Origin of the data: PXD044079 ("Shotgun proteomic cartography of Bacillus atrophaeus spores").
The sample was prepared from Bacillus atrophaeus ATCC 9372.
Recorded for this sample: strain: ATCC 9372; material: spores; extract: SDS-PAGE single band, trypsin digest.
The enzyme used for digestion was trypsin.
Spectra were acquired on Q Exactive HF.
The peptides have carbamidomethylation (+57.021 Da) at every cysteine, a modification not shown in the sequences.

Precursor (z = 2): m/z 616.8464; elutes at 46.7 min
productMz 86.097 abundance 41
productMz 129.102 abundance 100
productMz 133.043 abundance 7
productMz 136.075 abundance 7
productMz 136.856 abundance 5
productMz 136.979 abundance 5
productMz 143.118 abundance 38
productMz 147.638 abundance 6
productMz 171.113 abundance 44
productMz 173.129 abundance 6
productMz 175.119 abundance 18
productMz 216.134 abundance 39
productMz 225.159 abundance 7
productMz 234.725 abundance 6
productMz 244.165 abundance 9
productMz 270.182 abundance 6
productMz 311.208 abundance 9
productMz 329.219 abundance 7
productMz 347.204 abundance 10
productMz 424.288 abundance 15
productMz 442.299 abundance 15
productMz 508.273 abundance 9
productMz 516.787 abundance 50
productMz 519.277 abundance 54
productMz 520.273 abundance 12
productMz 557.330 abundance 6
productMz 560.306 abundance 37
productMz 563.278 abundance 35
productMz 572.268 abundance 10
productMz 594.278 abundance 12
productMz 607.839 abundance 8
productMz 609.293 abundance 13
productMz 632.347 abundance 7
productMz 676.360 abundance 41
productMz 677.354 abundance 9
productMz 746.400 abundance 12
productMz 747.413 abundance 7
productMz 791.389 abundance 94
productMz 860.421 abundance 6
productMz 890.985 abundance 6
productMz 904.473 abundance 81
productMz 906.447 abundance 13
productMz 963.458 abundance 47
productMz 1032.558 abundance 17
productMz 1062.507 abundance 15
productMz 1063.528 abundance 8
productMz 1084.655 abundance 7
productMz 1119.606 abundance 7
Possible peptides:
#1 ISKLDLSETAR, 99%
Modified residues: none
Molecular formula: C52H93N15O19
Explained intensity: 53%
Backbone bonds with an ion: 8 of 10
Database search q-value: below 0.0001
Annotated peaks: 175.12 (y1) | 347.20 (y3) | 563.28 (y5) | 676.36 (y6) | 791.39 (y7) | 904.47 (y8) | 1032.56 (y9) | 516.79 (y9(2+)) | 1119.61 (y10) | 560.31 (y10(2+)) | 329.22 (b3) | 442.30 (b4) | 557.33 (b5) | 508.27 (y9-17(2+)) | 311.21 (b3-18) | 424.29 (b4-18) | 173.13 (a2) | 607.84 (prec-18(2+)) | 216.13 (SK internal) | 86.10 (Imm-L/I)